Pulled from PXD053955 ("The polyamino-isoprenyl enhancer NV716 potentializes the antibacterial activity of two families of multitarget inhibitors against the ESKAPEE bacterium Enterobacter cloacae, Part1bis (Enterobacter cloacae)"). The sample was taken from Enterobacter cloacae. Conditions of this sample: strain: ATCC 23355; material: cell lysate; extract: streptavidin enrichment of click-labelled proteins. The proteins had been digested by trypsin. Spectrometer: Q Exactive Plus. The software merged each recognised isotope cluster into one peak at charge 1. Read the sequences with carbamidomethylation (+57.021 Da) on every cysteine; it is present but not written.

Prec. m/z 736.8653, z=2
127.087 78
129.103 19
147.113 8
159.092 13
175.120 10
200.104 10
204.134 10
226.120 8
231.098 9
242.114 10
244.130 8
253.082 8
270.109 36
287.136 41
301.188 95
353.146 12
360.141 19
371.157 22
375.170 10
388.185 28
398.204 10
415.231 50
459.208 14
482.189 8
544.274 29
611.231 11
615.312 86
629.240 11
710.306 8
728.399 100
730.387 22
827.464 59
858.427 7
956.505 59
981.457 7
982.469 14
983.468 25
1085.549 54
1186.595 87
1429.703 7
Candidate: DK[Carbamyl]TEEVIAENPGK [high]
PTMs: carbamylation on K2
Chemical formula: C61H101N17O25
Calculated monoisotopic mass: 1471.7155 Da
Observed mass: 1471.716 Da
Stretches of unproven order: D1-K2
Fragment ions:
127.087 78 unknown
129.103 19 y1-H2O
147.113 8 y1
159.092 13 unknown
175.120 10 unknown
200.104 10 unknown
204.134 10 y2
226.120 8 unknown
231.098 9 int(TE)
242.114 10 unknown
244.130 8 unknown
253.082 8 unknown
270.109 36 b2-NH3
287.136 41 b2
301.188 95 y3
353.146 12 unknown
360.141 19 int(TEE)
371.157 22 b3-NH3
375.170 10 unknown
388.185 28 b3
398.204 10 y4-NH3
415.231 50 y4
459.208 14 int(TEEV)
482.189 8 unknown
544.274 29 y5
611.231 11 unknown
615.312 86 y6
629.240 11 b5-NH3
710.306 8 unknown
728.399 100 y7
730.387 22 unknown
827.464 59 y8
858.427 7 b7
956.505 59 y9
981.457 7 unknown
982.469 14 unknown
983.468 25 unknown
1085.549 54 y10
1186.595 87 y11
1429.703 7 unknown